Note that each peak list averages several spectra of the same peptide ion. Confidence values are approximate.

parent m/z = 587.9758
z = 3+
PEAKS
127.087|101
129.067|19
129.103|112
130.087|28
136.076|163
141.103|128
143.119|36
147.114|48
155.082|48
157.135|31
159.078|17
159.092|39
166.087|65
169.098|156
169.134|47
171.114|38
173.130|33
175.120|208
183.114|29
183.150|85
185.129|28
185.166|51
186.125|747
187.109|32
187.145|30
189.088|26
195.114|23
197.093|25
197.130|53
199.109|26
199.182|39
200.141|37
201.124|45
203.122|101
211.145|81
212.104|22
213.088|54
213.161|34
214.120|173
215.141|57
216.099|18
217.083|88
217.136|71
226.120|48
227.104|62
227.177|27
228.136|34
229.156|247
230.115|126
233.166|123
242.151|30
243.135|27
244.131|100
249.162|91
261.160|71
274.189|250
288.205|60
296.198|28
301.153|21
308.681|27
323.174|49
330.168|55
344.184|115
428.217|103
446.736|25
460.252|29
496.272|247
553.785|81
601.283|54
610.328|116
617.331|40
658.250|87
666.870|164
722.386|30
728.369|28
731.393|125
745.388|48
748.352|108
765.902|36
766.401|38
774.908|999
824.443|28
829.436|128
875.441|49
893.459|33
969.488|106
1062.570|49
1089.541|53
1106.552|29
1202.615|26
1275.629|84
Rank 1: NVSELLDVFERGEVR (99%)
PTMs: none
Calculated mass: 1760.9057 Da
Matched intensity: 52%
From protein: Cell division protein ZapD (zapD, P36680)
Protein positions: 46-60
Peak identities:
175.12 y1
274.19 y2
460.25 y4
308.68 y5++
446.74 y7++
496.27 y8++
553.79 y9++
610.33 y10++
666.87 y11++
731.39 y12++
774.91 y13++
824.44 y14++
214.12 b2
301.15 b3
728.37 y6-NH3
875.44 y7-NH3
1089.54 y9-NH3
1202.62 y10-NH3
722.39 y12-H2O++
765.90 y13-H2O++
766.40 y13-NH3++
197.09 b2-NH3
186.13 a2
169.10 internal VS-H2O
187.11 internal VS
189.09 internal SE-CO
199.18 internal LL-CO
215.14 internal EL-CO
217.08 internal SE
227.18 internal LL
243.14 internal EL
330.17 internal SEL

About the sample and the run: Species of origin: Escherichia coli. Fragmentation | HCD.